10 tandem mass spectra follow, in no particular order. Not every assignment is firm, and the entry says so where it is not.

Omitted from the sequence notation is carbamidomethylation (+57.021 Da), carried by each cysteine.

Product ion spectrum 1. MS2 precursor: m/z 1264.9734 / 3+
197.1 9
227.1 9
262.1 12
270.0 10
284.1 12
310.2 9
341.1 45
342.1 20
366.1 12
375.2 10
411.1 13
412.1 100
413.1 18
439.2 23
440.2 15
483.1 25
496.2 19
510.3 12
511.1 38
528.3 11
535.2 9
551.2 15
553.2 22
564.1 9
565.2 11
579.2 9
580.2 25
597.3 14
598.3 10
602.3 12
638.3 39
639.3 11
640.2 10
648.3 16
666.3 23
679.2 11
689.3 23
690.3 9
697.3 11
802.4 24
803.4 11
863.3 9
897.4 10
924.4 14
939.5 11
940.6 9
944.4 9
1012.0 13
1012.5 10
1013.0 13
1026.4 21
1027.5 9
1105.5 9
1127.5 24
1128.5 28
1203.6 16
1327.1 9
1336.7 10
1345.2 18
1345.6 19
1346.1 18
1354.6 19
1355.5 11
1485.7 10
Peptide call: QGN[+0.9840]GAVSVIDYPEGPDGLPVLEVMNITSHLSGGILDK [strong]
Peaks accounted for: b5-NH3 412.1; b4-NH3 341.1; b6-NH3 511.1; y11 1127.5; y8 802.4; y7 689.3; y10 1026.4; y13 1354.6; b5-NH3 13C 413.1; y23²⁺ or y35³⁺ 1203.6; b10-H2O 924.4; b7-H2O 597.3; y19²⁺ 1012.0; b5-H2O 411.1; y2 262.1; y6 602.3; b6 or y5-NH3 528.3; y9 939.5; y13 13C 1355.5; y8 13C 803.4; y3 375.2; y13-H2O 1336.7; y14 1485.7; y7 13C 690.3; b11 or b22²⁺ 1105.5; y10 13C 1027.5

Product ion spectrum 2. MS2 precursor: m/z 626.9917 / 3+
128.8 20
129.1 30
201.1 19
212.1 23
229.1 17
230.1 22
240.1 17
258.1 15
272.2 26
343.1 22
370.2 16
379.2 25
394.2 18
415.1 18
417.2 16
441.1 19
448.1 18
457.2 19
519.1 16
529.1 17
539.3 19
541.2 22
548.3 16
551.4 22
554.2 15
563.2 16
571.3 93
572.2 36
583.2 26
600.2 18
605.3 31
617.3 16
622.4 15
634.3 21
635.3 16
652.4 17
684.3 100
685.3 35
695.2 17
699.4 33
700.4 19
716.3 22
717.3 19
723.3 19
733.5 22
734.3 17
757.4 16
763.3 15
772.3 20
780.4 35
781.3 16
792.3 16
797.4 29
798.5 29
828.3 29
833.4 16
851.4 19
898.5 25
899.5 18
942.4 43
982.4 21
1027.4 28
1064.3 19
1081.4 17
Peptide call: LHQTATQAETLIN[+0.9840]NAPR [moderate]; or LHQTATQAETLINN[+0.9840]APR [very weak]
The fragments leave the site open.
Peaks accounted for, assuming the first: y5 572.2; b7 780.4; y11-H2O²⁺ 605.3; y7 798.5; y2 272.2; b3 379.2; y3 343.1; b10²⁺ or y10-H2O²⁺ 541.2; b5 551.4; b6-H2O 634.3; b8 851.4; y4 457.2; b10 1081.4; b6 652.4; b8-H2O 833.4; b8-H2O²⁺ 417.2; b7 13C 781.3; y5-H2O 554.2; b7-NH3 763.3

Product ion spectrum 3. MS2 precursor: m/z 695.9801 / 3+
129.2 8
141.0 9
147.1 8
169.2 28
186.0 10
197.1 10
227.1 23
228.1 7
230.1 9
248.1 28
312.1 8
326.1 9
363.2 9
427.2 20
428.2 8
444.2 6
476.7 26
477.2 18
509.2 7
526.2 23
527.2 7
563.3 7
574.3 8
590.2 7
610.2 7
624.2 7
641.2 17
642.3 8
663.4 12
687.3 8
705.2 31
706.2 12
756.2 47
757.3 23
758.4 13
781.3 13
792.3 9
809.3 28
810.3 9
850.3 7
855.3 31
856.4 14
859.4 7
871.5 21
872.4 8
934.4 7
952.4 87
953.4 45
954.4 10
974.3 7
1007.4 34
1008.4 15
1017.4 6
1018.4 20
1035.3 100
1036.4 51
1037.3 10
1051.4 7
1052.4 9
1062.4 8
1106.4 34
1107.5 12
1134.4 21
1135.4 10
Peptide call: ANSASQVEPEVPVDDYDTK with a sodium ion in place of a proton (+21.982 Da); the site is not settled [strong]
Peaks accounted for: b10 1035.3; y8 952.4; b10 13C 1036.4; y6 756.2; y8 13C 953.4; y7 855.3; y2 248.1; y8²⁺ 476.7; y6 13C 757.3; y4 526.2; b11 1134.4; b10-NH3 1018.4; y5 641.2; y7 13C 856.4; b15²⁺ 781.3; b2 186.0; b11 13C 1135.4; b4-H2O 326.1; y2-H2O 230.1; y3 363.2; y5 13C 642.3; y1 147.1; y1-H2O 129.2; y5-NH3 624.2; y4 13C 527.2; y8-H2O 934.4; y9 1051.4; b10-H2O 1017.4

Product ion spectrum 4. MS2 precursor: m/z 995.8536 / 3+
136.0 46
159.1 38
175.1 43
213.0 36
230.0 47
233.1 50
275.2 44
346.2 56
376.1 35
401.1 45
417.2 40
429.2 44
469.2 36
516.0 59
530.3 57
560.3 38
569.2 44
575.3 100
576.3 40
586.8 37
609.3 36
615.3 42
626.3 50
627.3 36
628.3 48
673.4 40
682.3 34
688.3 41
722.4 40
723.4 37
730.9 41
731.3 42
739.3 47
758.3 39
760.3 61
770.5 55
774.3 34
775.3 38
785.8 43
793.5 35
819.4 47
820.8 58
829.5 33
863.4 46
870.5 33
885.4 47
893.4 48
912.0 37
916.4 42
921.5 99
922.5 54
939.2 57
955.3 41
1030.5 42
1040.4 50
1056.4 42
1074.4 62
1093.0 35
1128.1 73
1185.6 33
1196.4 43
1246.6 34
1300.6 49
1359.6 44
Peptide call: TTVGHLLAQ[+0.9840]HLGYSFLDTDNLITQAAGK [moderate]; or TTVGHLLAQHLGYSFLDTDNLITQAAGK with an M+1 precursor [very weak]
A deamidated peptide is hard to tell from a heavier isotope of the unmodified one.
Peaks accounted for, assuming the first: y6 575.3; b10²⁺ 530.3; y4 346.2; imm Y 136.0; y13 1359.6; y3 275.2; a2 175.1; y10 1030.5; b12²⁺ 615.3; y7 688.3; b7 722.4; y6 13C 576.3; b11²⁺ 586.8; b6 609.3; b8 793.5; b20²⁺ 1093.0; y12 1246.6; b16²⁺ 870.5

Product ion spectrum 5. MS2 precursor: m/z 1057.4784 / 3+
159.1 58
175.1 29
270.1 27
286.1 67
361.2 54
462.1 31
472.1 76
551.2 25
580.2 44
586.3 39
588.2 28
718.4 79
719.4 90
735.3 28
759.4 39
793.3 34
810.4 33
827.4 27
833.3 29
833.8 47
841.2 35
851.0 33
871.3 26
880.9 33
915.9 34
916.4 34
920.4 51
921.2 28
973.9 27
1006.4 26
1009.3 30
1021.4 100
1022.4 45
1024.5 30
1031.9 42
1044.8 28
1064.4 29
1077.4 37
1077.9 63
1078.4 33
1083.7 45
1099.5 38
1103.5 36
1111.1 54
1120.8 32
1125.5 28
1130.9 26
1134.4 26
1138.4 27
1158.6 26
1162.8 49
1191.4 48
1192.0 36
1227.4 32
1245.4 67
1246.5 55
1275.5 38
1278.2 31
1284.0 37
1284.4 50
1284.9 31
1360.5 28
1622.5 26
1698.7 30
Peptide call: TTTWIWNLHADAHDFDSHTSDLEDVSR with an M+1 precursor [weak]
Peaks accounted for: y9 1021.4; y6 718.4; y11 1245.4; b3-H2O 286.1; y19²⁺ 1077.9; imm W 159.1; y11 13C 1246.5; y3 361.2; y8 920.4; y22²⁺ 1284.4; y21²⁺ 1191.4; y9 13C 1022.4; y16²⁺ 915.9; y18²⁺ 1009.3; y7 833.3; y1 175.1; y5-NH3 588.2; b19²⁺ or a9 1125.5; y12 1360.5; y8 13C 921.2; y17²⁺ 973.9; b17²⁺ 1006.4; y20²⁺ 1134.4; y14 1622.5; y10 1158.6; y15-H2O²⁺ 871.3

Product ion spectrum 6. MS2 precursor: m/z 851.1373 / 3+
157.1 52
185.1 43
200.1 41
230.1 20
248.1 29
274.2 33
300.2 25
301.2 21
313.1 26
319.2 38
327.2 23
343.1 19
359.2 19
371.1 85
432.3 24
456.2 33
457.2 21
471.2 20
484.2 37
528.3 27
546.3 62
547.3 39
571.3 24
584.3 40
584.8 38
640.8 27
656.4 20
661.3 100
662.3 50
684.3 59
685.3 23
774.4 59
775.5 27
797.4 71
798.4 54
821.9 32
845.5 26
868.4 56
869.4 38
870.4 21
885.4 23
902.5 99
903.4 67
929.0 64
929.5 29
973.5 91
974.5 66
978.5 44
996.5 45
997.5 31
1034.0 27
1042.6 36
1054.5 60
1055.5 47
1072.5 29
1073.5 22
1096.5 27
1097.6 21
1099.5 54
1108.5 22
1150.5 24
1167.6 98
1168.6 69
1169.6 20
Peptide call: AIADLPSKEELLAQVAGAIN[+0.9840]NIATK [weak]; or AIADLPSKEELLAQVAGAINN[+0.9840]IATK [weak]
The fragments leave the site open.
Peaks accounted for, assuming the first: y6 661.3; y9 902.5; b11 1167.6; y10 973.5; b4 371.1; b11 13C 1168.6; y9 13C 903.4; y10 13C 974.5; y5 546.3; b10 1054.5; y7 774.4; a2 157.1; y6 13C 662.3; b10 13C 1055.5; b2 185.1; b11²⁺ 584.3; y3 319.2; b5 484.2; y11 1072.5; y2 248.1; y7 13C 775.5; b12²⁺ 640.8; y5-H2O or b10²⁺ 528.3; y8 845.5; y4 432.3; b11-NH3 1150.5; y9-NH3 885.4; b22-NH3²⁺ or b22-H2O²⁺ 1108.5; y11 13C 1073.5; y2-H2O 230.1

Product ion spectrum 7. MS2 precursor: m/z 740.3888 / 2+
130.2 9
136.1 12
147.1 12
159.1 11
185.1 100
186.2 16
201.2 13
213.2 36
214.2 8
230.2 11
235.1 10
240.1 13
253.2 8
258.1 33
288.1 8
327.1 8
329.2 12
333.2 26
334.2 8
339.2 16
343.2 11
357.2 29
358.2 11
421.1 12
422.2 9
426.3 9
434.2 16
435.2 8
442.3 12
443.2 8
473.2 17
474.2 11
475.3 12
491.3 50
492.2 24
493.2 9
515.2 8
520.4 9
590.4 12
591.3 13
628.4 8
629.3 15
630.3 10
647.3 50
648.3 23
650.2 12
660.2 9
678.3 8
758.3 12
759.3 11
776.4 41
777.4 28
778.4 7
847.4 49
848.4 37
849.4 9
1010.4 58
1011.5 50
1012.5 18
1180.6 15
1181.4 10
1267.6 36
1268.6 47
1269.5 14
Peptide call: VISGIYAEGVGTWK [weak]; or VISGLYAEGVGTWK [weak]
I/L variants: identical fragment masses.
Peaks accounted for, assuming the first: a2 185.1; y9 1010.4; y4 491.3; y6 647.3; y8 847.4; y7 776.4; y12 1267.6; b2 213.2; b4 357.2; y2 333.2; y6 13C 648.3; y4-H2O 473.2; b4-H2O 339.2; y3 434.2; y6-H2O 629.3; y11 1180.6; a4 329.2; imm Y 136.1; y5 590.4; y7-H2O 758.3; y1 147.1; a5 442.3; imm W 159.1; y11 13C 1181.4

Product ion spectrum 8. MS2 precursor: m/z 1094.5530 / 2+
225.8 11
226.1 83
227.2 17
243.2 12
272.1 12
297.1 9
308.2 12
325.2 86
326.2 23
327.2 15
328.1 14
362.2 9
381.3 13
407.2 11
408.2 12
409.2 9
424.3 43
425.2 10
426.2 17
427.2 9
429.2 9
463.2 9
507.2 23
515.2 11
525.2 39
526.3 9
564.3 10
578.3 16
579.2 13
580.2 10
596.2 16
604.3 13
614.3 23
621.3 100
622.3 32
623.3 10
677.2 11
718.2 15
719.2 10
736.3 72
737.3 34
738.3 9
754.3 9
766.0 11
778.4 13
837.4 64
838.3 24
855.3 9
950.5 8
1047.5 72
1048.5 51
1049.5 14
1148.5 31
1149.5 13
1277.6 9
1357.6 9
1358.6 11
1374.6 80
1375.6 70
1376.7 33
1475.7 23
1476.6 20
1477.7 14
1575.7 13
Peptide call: STTPQVVTPETPITN[+0.9840]GTTSQK [strong]
Peaks accounted for: y6 621.3; y13 1374.6; y10 1047.5; y7 736.3; y13 13C 1375.6; y8 837.4; y10 13C 1048.5; y7 13C 737.3; y6 13C 622.3; y11 1148.5; y8 13C 838.3; y14 1475.7; b6 614.3; y14 13C 1476.6; b6-H2O 596.2; y7-H2O 718.2; y11 13C 1149.5; y6-NH3 604.3; b3-H2O 272.1; b5 515.2; y5 564.3; y4 463.2; y3 362.2; y12 1277.6; y13-NH3 1357.6; y9 950.5

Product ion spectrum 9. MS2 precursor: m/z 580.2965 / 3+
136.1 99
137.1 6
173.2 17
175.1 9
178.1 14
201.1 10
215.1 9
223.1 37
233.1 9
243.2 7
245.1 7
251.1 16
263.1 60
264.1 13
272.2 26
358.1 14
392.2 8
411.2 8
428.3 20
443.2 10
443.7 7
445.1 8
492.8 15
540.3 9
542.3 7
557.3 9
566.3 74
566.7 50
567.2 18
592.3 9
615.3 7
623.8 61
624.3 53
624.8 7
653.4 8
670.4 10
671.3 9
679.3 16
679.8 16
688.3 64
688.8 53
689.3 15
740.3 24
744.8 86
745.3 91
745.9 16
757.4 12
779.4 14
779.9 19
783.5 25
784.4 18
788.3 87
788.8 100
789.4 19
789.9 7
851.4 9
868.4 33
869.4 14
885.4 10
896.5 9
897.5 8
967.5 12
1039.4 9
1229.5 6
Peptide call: YSLEDFVQSLERPR [very strong]
Peaks accounted for: y13²⁺ 788.8; imm Y 136.1; y12²⁺ 745.3; y9²⁺ 566.3; y11²⁺ 688.3; y10²⁺ 623.8; a2 223.1; y2 272.2; y6-NH3 740.3; y3 428.3; b2 251.1; y8²⁺ 492.8; y13-H2O²⁺ 779.4; y6 757.4; y8-NH3 967.5; y7²⁺ 443.2; y7 885.4; y5 670.4; y1 175.1; y4-NH3 540.3; y4 557.3; b2-H2O 233.1; b10²⁺ 592.3; y5-NH3 653.4; y3-NH3 411.2; y10-NH3 1229.5

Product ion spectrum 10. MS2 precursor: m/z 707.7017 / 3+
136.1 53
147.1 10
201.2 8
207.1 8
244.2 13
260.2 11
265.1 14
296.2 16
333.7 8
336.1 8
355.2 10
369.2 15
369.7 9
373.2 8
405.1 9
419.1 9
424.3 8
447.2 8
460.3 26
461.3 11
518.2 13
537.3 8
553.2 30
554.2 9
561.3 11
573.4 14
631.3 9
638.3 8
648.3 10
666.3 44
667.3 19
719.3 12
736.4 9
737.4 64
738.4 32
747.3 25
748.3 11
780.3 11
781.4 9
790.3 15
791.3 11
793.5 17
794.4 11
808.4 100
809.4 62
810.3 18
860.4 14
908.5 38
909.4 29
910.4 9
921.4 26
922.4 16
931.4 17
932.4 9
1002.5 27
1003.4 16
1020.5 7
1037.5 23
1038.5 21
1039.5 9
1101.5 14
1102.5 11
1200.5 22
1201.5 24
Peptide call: HTEAGGLAAIYEN[+0.9840]GYISILK [very strong]
Peaks accounted for: b9 808.4; b8 737.4; b9 13C 809.4; imm Y 136.1; b7 666.3; y8 908.5; b8 13C 738.4; b6 553.2; b10 921.4; y4 460.3; y9 1037.5; y10 1200.5; b7 13C 667.3; y7 793.5; b18²⁺ 931.4; b10 13C 922.4; b9-H2O 790.3; b8²⁺ or y6²⁺ 369.2; y5 573.4; a9 780.3; y2 260.2; y7 13C 794.4; b7-H2O 648.3; y1 147.1; b6 13C 554.2; y6 736.4; y3 373.2; a7 638.3; b7²⁺ 333.7; y9-NH3 1020.5

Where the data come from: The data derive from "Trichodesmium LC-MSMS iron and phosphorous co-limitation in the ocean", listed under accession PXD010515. The sample analysed here came from Trichodesmium erythraeum IMS101. Recorded for this sample: strain: IMS101. The digestion used trypsin. Note that the instrument was Orbitrap Fusion. The fragment scans are low resolution (about ±0.5 m/z).